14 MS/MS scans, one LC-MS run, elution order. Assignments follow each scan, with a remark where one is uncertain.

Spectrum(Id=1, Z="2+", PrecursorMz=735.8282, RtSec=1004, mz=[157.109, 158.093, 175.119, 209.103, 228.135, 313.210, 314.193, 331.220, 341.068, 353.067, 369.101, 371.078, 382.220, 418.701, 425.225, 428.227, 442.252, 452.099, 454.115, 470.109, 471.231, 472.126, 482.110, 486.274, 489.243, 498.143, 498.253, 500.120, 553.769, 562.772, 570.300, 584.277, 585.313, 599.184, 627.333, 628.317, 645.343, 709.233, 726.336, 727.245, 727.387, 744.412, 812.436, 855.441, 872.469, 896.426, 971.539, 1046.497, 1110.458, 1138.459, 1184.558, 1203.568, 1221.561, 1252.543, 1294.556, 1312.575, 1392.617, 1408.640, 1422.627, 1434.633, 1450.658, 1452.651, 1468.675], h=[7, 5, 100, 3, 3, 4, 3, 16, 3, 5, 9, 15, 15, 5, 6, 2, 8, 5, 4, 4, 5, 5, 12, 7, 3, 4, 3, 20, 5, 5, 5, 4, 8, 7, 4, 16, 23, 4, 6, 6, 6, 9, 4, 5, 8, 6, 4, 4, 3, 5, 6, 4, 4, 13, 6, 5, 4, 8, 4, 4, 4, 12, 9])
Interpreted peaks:
ion	m/z
y1 +R	175.119
y2 +R	331.220
y5 +GQE	645.343
y6 +V	744.412
y7 +Q	872.469
y8 +V	971.539
y8 2+	486.274
b4	371.078
b5 +E	500.120
b6 +V	599.184
b7 +Q	727.245
y1-H2O	157.109
y1-NH3	158.093
y2-H2O	313.210
y2-NH3	314.193
y3-H2O	442.252
y5-H2O	627.333
y5-NH3	628.317
y6-NH3	727.387
y7-NH3	855.441
y7-NH3 2+	428.227
y10-H2O	1221.561
b4-H2O	353.067
b5-H2O	482.110
b7-H2O	709.233
a5	472.126
internal VQ	228.135
internal GQER	471.231
Suggested sequence: SGSDEVQVGQERR with an aluminium ion in place of three protons (+23.958 Da); the site is not settled - 90%

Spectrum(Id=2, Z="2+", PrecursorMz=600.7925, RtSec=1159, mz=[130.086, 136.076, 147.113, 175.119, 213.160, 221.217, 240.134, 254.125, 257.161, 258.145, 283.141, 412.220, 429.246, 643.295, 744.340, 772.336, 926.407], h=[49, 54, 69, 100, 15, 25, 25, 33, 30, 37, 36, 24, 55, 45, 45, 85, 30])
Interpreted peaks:
ion	m/z
y1 +K	147.113
y4 +PGQ	429.246
b4	643.295
b5 +E	772.336
b7 +PG	926.407
y1-NH3	130.086
y2-H2O	257.161
y2-NH3	258.145
y4-NH3	412.220
a5	744.340
internal PGQ	283.141
Suggested sequence: (cam)-NRWEEPGQK - 50%; alternatively NRWE(cam)EPGQK - 25%

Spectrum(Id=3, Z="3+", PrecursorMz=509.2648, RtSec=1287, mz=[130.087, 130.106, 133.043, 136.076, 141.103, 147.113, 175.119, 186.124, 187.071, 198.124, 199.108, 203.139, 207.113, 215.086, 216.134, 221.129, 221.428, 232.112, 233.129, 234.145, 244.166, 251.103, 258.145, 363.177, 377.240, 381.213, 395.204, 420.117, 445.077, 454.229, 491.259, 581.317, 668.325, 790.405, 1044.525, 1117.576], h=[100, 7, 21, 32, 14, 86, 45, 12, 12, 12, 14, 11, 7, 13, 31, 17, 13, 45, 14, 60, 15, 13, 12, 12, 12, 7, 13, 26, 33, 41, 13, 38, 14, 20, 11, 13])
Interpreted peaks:
ion	m/z
y1 +K	147.113
y2 +S	234.145
y3 +F	381.213
y6 +GET	668.325
b8	1044.525
y1-NH3	130.087
y2-H2O	216.134
b4-NH3	581.317
internal GE	187.071
Imm-Y	136.076
Suggested sequence: (cam)-RRVEPYGETFSK - 65%; alternatively RRVE(cam)PYGETFSK - 5%

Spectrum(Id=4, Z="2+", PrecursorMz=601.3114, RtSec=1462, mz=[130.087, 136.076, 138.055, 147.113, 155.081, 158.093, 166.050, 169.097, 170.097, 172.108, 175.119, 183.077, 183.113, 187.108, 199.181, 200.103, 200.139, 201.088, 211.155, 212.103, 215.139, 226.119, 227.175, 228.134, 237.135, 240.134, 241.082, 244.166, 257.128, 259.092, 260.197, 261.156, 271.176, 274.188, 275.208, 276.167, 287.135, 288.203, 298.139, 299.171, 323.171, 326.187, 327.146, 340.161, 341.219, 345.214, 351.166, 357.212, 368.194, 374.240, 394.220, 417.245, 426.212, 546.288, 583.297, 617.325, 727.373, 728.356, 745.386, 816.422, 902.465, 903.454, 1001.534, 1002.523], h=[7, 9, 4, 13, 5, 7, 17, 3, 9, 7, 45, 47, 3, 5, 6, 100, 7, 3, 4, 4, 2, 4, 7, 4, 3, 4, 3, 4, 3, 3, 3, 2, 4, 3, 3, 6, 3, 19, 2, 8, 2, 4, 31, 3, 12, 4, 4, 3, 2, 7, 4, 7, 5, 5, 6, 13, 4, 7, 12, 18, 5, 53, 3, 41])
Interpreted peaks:
ion	m/z
y1 +R	175.119
y2 +L	288.203
y3 +Q(deam)	417.245
y4 +E	546.288
y5 +A	617.325
y6 +Q	745.386
y7 +A	816.422
y8 +S	903.454
y9 +V	1002.523
b2 +AQ	200.103
b3 +V	299.171
y1-NH3	158.093
y6-H2O	727.373
y6-NH3	728.356
b2-NH3	183.077
b4-H2O	368.194
a2	172.108
a3	271.176
internal VS-H2O	169.097
internal VS	187.108
internal QV-CO	200.139
internal AE	201.088
internal QV	228.134
internal EQ(deam)-H2O	241.082
internal EQ(deam)	259.092
internal SAQ	287.135
Suggested sequence: AQVSAQAEQ(deam)LR - 99%

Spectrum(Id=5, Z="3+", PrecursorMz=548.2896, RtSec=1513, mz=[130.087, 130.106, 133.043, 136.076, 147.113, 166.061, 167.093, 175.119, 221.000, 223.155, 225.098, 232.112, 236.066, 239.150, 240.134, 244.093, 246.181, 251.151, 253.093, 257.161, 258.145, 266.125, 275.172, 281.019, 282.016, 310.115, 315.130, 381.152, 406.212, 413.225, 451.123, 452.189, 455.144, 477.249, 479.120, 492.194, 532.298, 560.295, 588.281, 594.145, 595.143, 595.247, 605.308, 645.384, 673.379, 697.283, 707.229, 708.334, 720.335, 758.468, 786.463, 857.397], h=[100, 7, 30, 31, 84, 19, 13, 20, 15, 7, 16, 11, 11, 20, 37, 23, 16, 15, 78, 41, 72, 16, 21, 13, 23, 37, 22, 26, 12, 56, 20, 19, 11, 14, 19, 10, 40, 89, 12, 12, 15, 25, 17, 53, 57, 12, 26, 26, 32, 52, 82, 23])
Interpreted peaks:
ion	m/z
y1 +K	147.113
y2 +V	246.181
y3 +C(cam)	406.212
y4 +A	477.249
y5 +Q	605.308
y6 +D	720.335
y7 +H	857.397
b3 +(cam)-RAQ	413.225
b4 +F	560.295
b5 +I	673.379
b6 +L	786.463
y1-NH3	130.087
y5-NH3	588.281
a4	532.298
a5	645.384
a6	758.468
internal DQA	315.130
internal HDQ	381.152
internal HDQA	452.189
Imm-C(cam)	133.043
Suggested sequence: (cam)-RAQFILHDQAC(cam)VK - 70%

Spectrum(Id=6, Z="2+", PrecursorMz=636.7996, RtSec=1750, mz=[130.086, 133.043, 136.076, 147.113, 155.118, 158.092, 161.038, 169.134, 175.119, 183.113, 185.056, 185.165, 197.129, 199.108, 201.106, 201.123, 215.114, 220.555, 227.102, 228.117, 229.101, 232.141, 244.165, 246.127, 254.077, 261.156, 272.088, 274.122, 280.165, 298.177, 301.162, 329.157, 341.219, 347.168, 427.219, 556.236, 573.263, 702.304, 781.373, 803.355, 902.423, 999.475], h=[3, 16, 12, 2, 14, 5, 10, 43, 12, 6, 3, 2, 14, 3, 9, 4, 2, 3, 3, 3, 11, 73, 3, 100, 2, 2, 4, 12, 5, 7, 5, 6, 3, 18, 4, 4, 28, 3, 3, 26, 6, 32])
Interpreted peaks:
ion	m/z
y1 +R	175.119
y2 +G	232.141
y3 +N(deam)	347.168
y5 +PE	573.263
y6 +E	702.304
y7 +T	803.355
y8 +V	902.423
y9 +P	999.475
b2 +C(cam)L	274.122
y1-NH3	158.092
y2-NH3	215.114
y3-H2O	329.157
y5-NH3	556.236
a1	133.043
a2	246.127
internal PV-CO	169.134
internal VT-H2O	183.113
internal PV	197.129
internal EP-CO	199.108
internal VT	201.123
internal EP	227.102
internal PVT-H2O	280.165
internal PVT	298.177
internal PVTE	427.219
Suggested sequence: C(cam)LPVTEPEN(deam)GR - 99%

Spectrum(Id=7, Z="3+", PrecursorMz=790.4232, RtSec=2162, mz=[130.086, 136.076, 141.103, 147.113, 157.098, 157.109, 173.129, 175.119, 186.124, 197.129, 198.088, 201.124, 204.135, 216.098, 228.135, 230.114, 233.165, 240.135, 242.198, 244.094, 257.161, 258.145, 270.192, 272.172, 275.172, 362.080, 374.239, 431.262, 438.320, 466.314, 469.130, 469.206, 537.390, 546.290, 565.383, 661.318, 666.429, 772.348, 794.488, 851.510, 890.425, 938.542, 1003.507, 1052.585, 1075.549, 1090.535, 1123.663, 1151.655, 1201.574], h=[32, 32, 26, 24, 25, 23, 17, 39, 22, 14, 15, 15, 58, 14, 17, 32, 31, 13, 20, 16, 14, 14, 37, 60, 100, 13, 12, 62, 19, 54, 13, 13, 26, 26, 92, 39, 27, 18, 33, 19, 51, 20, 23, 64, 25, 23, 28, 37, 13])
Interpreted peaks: -
Suggested sequence: no peptide assigned

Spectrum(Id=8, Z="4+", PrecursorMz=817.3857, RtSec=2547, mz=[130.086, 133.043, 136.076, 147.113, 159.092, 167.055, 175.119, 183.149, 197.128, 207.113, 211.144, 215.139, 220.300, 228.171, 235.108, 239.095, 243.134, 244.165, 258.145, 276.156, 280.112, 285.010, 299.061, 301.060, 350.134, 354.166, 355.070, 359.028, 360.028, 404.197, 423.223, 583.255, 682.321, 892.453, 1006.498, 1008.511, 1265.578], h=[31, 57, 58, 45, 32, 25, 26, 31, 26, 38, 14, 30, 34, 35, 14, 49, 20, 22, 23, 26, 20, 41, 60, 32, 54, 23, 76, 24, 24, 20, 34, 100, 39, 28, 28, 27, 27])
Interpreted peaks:
ion	m/z
y1 +K	147.113
y2 +E	276.156
y3 +F	423.223
y4 +C(cam)	583.255
y5 +V	682.321
y7 +PL	892.453
y9 +GG	1006.498
y12 +GDS	1265.578
b2 +VK	228.171
y1-NH3	130.086
y2-H2O	258.145
b2-NH3	211.144
Imm-C(cam)	133.043
Suggested sequence: VKSTELC(cam)AGHLVGGVDSC(cam)QGDSGGPLVC(cam)FEK via the M+3 peak - 90%

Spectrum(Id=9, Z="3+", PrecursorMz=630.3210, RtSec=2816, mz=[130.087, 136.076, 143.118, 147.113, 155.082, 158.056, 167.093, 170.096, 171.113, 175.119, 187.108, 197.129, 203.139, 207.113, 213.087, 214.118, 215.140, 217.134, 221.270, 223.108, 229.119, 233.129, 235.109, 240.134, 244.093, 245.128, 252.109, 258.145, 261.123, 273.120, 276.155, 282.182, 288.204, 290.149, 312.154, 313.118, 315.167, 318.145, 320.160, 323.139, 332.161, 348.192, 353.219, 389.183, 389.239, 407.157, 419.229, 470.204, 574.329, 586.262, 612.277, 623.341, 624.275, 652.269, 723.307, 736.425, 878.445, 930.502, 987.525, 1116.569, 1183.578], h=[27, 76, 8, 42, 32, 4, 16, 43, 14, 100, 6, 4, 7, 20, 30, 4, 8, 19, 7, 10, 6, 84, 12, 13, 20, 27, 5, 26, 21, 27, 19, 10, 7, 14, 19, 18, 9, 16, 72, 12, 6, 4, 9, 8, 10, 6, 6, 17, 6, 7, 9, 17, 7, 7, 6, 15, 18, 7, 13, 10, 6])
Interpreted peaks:
ion	m/z
y1 +K	147.113
y2 +E	276.155
y3 +L	389.239
y5 +SF	623.341
y6 +L	736.425
y7 +H(cam)	930.502
y8 +G	987.525
y9 +E	1116.569
b2 +LG	171.113
y1-NH3	130.087
y2-H2O	258.145
a2	143.118
internal AGD	244.093
internal GPY	318.145
internal PYA	332.161
internal LSF	348.192
internal GPYA	389.183
internal YAGD	407.157
Imm-Y	136.076
Suggested sequence: LGPYAGDVEGH(cam)LSFLEK - 75%

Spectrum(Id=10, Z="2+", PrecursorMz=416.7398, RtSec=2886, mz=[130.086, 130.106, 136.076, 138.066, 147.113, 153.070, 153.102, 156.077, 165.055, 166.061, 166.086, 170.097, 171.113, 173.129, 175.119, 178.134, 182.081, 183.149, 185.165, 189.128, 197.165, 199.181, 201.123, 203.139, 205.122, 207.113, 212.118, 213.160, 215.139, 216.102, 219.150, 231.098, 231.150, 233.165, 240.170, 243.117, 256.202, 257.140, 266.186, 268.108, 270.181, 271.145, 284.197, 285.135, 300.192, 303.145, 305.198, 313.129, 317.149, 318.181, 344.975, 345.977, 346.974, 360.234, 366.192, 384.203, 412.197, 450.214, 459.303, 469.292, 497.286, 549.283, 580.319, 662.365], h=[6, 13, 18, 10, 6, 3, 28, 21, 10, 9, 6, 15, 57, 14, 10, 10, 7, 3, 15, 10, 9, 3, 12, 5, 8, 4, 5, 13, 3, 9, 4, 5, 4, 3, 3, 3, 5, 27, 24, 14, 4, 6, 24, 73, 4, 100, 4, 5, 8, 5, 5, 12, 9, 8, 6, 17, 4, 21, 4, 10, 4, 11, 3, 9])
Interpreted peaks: -
Suggested sequence: no peptide assigned

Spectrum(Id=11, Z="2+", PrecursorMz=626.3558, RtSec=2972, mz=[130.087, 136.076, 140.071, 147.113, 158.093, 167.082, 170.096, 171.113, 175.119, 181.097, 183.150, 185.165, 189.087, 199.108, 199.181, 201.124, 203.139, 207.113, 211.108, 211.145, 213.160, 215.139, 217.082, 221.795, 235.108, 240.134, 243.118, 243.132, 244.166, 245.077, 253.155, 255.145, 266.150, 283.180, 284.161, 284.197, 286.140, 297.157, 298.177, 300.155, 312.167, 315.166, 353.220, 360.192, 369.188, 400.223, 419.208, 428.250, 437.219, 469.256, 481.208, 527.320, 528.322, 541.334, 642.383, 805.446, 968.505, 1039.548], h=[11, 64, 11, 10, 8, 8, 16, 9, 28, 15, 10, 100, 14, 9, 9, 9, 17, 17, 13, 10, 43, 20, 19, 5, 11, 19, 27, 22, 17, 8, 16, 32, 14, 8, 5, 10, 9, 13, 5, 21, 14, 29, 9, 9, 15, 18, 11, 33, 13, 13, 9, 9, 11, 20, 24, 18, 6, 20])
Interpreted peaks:
ion	m/z
y1 +K	147.113
y3 +N(-nh3)A	315.166
y4 +I	428.250
y5 +L	541.334
y6 +T	642.383
y7 +Y	805.446
y8 +Y	968.505
y9 +A	1039.548
b2 +LV	213.160
b3 +A	284.197
y1-NH3	130.087
y2-NH3	201.124
y3-H2O	297.157
a2	185.165
internal VA	171.113
internal AY-CO	207.113
internal IN(-nh3)	211.108
internal TL	215.139
internal AY	235.108
Imm-Y	136.076
Suggested sequence: LVAYYTLIN(-nh3)AK - 65%

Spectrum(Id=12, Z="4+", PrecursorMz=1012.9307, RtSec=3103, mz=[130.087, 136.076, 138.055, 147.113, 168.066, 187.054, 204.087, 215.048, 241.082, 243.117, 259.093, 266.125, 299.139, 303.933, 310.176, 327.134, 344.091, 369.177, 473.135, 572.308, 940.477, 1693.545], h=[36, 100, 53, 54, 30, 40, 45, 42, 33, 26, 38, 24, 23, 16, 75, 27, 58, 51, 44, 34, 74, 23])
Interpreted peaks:
ion	m/z
y1 +K	147.113
y2 +Y	310.176
y4 +YV	572.308
y8	940.477
b2 +C(pyrocam)A	215.048
b3 +E	344.091
b4 +E	473.135
b14	1693.545
y1-NH3	130.087
a2	187.054
internal EE-H2O	241.082
internal EE	259.093
internal HQ	266.125
internal PGVD	369.177
Imm-Y	136.076
Suggested sequence: C(pyrocam)AEESC(cam)FMHQADDEVTLDDRLDKAC(cam)EPGVDYVYK - 40%

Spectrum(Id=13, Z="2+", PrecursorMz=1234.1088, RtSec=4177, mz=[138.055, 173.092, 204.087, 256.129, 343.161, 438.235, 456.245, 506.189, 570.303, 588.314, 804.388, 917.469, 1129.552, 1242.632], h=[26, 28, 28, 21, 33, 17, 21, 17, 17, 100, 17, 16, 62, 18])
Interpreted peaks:
ion	m/z
y5	588.314
y7 +SE	804.388
y8 +I	917.469
y10 +PD	1129.552
y11 +I	1242.632
b2 +TA	173.092
y5-H2O	570.303
b3-H2O	256.129
b4-H2O	343.161
b5-H2O	456.245
internal FQDD	506.189
Suggested sequence: TATSIFQDDFVIPDISEPGTWK - 90%

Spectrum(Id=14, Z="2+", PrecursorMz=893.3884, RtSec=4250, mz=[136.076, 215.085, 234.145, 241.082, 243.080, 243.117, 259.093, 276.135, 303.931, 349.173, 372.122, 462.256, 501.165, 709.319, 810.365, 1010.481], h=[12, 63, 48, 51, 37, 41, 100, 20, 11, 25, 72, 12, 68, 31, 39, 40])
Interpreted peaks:
ion	m/z
y2 +SK	234.145
y3 +D	349.173
y4 +L	462.256
y6 +SC(cam)	709.319
y7 +T	810.365
y9 +SL	1010.481
b2 +C(pyrocam)V	243.080
b3 +E	372.122
b4 +E	501.165
a2	215.085
internal EE-H2O	241.082
internal EE	259.093
internal FQ	276.135
Suggested sequence: C(pyrocam)VEEFQSLTSC(cam)LDSK - 75%

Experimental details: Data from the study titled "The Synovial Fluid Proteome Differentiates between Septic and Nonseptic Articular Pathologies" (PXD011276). Biological source: Equus caballus. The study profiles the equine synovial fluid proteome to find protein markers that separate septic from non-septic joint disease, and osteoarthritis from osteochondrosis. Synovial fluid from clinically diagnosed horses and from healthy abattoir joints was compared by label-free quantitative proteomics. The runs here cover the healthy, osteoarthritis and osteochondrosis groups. The proteins were cleaved with trypsin. Analysis was carried out on Q Exactive.